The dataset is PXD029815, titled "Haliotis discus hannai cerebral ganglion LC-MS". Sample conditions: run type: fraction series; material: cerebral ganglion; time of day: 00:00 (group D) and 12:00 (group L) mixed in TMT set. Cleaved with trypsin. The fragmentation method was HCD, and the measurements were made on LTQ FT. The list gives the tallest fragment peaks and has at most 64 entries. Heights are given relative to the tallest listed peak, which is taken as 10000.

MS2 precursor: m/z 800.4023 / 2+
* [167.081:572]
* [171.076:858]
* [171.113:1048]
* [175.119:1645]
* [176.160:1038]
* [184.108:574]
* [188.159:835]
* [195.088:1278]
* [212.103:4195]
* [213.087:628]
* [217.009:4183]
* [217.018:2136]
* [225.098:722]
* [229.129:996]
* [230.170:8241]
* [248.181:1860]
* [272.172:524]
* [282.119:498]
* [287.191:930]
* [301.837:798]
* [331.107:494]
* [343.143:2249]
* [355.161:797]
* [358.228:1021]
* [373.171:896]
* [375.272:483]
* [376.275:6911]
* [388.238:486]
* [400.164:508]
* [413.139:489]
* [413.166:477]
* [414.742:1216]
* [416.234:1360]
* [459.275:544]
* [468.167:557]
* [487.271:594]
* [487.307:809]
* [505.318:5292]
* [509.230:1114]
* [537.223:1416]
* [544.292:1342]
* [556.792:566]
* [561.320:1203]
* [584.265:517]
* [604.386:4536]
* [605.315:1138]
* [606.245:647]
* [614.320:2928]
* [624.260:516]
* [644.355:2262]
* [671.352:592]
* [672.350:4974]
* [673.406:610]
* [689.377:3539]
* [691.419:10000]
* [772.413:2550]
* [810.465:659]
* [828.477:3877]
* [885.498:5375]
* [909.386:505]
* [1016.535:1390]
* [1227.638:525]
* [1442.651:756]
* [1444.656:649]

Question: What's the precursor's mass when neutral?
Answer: 1598.790 Da, calculated as (m/z − 1.00728) × 2.

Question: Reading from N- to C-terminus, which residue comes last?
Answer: Lysine (K).

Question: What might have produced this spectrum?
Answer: LGSDPNMGHSVEK(+229.16) - high, 99%

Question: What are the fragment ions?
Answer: y(1) at 376.275, y(2) at 505.318, y(3) at 604.386, y(4) at 691.419, y(5) at 828.477, y(6) at 885.498, y(7) at 1016.535, y(9) at 1227.638, y(9)^2+ at 614.320, b(2) at 171.113, b(4) at 373.171, b(6) at 584.265, b(9) at 909.386, y(2)-18 at 487.307, y(4)-18 at 673.406, y(5)-18 at 810.465, y(8)-18^2+ at 556.792, y(9)-18^2+ at 605.315, b(4)-18 at 355.161, int(PN-28) at 184.108, int(GH) at 195.088, int(PN) at 212.103, int(DP) at 213.087, int(HS) at 225.098, int(GHS) at 282.119, int(PNM) at 343.143, int(PNMG) at 400.164, int(PNMGH) at 537.223, int(PNMGHS) at 624.260, intact tag at 230.170

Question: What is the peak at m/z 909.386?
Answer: The annotation at m/z 909.386 is b(9), which stands for the first 9 residues (LGSDPNMGH), charge 1+.

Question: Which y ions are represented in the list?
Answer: y1, y2, y3, y4, y5, y6, y7 and y9.

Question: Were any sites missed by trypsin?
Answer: It has none.